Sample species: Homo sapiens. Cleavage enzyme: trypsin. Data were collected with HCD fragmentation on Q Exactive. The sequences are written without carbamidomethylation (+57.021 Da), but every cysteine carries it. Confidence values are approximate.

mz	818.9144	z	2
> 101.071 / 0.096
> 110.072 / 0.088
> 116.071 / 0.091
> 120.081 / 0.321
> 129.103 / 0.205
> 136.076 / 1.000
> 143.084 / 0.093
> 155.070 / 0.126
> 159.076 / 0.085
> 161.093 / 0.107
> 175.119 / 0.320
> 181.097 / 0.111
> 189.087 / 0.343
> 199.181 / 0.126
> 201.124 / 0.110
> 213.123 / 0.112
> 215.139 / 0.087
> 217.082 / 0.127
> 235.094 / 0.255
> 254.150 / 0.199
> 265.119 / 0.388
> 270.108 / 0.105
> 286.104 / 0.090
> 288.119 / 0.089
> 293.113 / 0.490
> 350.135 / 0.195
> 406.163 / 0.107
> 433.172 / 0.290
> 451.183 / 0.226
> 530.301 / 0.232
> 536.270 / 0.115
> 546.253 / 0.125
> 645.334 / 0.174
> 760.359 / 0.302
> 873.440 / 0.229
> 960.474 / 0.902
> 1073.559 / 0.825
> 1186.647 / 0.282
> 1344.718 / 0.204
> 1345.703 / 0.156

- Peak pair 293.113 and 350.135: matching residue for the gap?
  Between the peaks lies a gap of 57.022, matching glycine (G), for which the residue mass is 57.021.

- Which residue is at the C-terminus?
  Residue: arginine (R).

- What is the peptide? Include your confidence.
  * YQ[Deamidated]GTILSIDDNLQR (very strong)

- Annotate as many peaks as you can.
  m/z 175.119: y1
m/z 530.301: y4
m/z 645.334: y5
m/z 760.359: y6
m/z 873.440: y7
m/z 960.474: y8
m/z 1073.559: y9
m/z 1186.647: y10
m/z 1344.718: y12
m/z 293.113: b2
m/z 350.135: b3
m/z 451.183: b4
m/z 433.172: b4-H2O
m/z 546.253: b5-H2O
m/z 265.119: a2
m/z 159.076: internal GT
m/z 201.124: internal LS
m/z 215.139: internal TI
m/z 270.108: internal Q[Deamidated]GT-H2O
m/z 288.119: internal Q[Deamidated]GT
m/z 101.071: imm(Q)
m/z 136.076: imm(Y)